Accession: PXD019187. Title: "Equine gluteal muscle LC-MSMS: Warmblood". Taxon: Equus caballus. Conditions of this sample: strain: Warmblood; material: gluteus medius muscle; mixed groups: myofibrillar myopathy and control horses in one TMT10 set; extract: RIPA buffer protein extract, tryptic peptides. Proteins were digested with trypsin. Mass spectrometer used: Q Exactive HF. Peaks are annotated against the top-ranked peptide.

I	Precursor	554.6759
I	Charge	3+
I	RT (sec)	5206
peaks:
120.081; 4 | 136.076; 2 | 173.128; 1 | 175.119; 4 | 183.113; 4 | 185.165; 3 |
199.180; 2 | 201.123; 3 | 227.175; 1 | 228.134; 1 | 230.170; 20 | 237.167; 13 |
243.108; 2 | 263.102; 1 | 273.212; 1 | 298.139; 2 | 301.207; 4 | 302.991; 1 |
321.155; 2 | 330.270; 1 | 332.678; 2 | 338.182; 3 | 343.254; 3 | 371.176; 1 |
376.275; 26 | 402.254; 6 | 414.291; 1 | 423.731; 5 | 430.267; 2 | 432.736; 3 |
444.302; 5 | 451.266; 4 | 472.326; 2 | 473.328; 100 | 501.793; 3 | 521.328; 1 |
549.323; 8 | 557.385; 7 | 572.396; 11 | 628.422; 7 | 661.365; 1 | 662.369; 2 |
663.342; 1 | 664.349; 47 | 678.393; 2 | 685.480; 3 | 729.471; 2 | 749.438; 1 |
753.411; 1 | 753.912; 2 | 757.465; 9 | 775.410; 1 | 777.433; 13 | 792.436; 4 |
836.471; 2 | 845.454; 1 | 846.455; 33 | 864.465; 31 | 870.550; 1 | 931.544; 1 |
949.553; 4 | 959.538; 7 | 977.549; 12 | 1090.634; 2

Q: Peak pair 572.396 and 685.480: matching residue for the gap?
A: Gap of 113.084 observed, consistent with residue mass 113.084 for leucine or isoleucine (L/I).

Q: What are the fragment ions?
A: 120.081 = imm(F), 173.128 = int(IS-CO), 183.113 = int(IS-H2O), 199.180 = int(LI-CO), 201.123 = int(IS), 227.175 = int(LI), 230.170 = cleaved tag, 237.167 = y2²⁺, 263.102 = int(FD), 273.212 = a1, 301.207 = b1, 376.275 = y1, 402.254 = b2, 473.328 = y2, 521.328 = a3, 549.323 = b3, 572.396 = y3, 664.349 = b4, 685.480 = y4, 749.438 = a5, 777.433 = b5, 836.471 = a6, 846.455 = b6-H2O, 864.465 = b6, 949.553 = a7, 959.538 = b7-H2O, 977.549 = b7, 1090.634 = b8

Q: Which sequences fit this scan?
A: [TMT6plex]-ATFDISLIVPK[TMT6plex]
Match probability: 99%
Also possible: none
Likely interfering peptide: [TMT6plex]-LTLAELNQVLYR, charge 3, m/z 554.66; its peaks: 175.119 = y1, 338.182 = y2, 444.302 = b2, 451.266 = y3, 557.385 = b3, 628.422 = b4, 678.393 = y5, 757.465 = b5, 792.436 = y6, 870.550 = b6